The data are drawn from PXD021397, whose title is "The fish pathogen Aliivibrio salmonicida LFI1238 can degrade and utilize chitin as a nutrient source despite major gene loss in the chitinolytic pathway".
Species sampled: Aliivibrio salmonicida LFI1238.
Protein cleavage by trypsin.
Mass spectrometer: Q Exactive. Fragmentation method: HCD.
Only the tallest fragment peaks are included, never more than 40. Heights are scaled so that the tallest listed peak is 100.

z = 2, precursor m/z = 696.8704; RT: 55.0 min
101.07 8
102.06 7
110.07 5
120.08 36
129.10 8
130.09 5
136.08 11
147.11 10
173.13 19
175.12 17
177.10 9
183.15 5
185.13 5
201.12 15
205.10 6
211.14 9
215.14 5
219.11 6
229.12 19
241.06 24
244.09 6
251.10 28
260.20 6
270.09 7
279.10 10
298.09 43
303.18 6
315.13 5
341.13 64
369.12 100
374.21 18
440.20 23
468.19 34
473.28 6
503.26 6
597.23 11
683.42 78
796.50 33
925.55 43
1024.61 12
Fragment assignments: b4 369.12, y6 683.42, a4 341.13, y8 925.55, b3 298.09, b5 468.19, y7 796.50, b2 241.06, a5 440.20, int VE 229.12, y3 374.21, y1 175.12, int VE-CO 201.12, y9 1024.61, b6 597.23, int LP 211.14, immonium Q 101.07, a3 270.09, immonium E 102.06, y2 303.18, y4 473.28, int LP-CO 183.15
Top candidate: C[Pyro-carbamidomethyl]PGAVELPLVAQR
Match confidence: 75%
Neutral mass: 1391.726 Da